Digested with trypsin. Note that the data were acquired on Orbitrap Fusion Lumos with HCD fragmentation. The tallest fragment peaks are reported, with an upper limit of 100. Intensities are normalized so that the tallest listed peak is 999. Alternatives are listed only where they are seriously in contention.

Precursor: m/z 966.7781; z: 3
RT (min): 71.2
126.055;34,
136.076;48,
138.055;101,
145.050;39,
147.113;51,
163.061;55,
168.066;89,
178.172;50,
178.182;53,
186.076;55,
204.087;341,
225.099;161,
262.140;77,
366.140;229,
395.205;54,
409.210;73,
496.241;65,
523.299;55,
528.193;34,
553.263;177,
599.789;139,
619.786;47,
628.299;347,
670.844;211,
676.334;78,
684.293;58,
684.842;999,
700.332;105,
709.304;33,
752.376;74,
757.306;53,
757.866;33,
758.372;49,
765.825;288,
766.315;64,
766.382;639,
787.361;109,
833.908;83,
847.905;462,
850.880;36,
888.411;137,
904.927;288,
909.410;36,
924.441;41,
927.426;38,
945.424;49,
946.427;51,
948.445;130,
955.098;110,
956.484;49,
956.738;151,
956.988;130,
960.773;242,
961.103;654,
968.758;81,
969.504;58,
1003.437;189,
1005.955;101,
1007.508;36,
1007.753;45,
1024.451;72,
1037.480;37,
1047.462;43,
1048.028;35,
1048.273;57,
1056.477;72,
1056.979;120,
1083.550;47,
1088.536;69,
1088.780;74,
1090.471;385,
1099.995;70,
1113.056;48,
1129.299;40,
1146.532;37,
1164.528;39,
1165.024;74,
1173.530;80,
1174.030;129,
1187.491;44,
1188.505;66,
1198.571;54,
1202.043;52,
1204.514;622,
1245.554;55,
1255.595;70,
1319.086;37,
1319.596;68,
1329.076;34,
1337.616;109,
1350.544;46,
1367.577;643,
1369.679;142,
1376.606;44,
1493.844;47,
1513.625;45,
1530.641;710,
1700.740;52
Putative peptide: SHGLKPMAFNDGIYYNSDTSFGSFDK (very strong)
Modified residues: none | Formula: C130H184N32O42S | Monoisotopic mass: 2897.2967 Da | Matched intensity: 71%
What each peak is: 136.076 -> immonium Y | 147.113 -> y1+ | 225.099 -> b2+ | 262.140 -> y2+ | 395.205 -> b4+ | 409.210 -> y3+ | 496.241 -> y4+ | 523.299 -> b5+ | 553.263 -> y5+ | 599.789 -> b11++ | 619.786 -> b12-NH3++ | 628.299 -> b12++ | 676.334 -> b13-NH3++ | 684.293 -> y12++ | 684.842 -> b13++ | 700.332 -> y6+ | 757.306 -> y13-NH3++ | 757.866 -> b14-NH3++ | 758.372 -> b14-NH3++ iso1 | 765.825 -> y13++ | 787.361 -> y7+ | 847.905 -> b15++ | 850.880 -> y15++ | 888.411 -> y8+ | 904.927 -> b16++ | 948.445 -> b17++ | 960.773 -> prec-H2O+++ | 961.103 -> prec-NH3+++ | 969.504 -> b9+ | 1003.437 -> y9+ | 1005.955 -> b18++ | 1056.477 -> b19++ | 1056.979 -> b19++ iso1 | 1083.550 -> b10+ | 1090.471 -> y10+ | 1099.995 -> b20++ | 1164.528 -> b21-H2O++ | 1165.024 -> b21-NH3++ | 1173.530 -> b21++ | 1174.030 -> b21++ iso1 | 1187.491 -> y11-NH3+ | 1188.505 -> y21++ | 1198.571 -> b11+ | 1202.043 -> b22++ | 1204.514 -> y11+ | 1245.554 -> b23++ | 1255.595 -> b12+ | 1319.086 -> b24++ | 1319.596 -> b24++ iso1 | 1337.616 -> y24++ | 1350.544 -> y12-NH3+ | 1367.577 -> y12+ | 1376.606 -> b25++ | 1513.625 -> y13-NH3+ | 1530.641 -> y13+ | 1700.740 -> y15+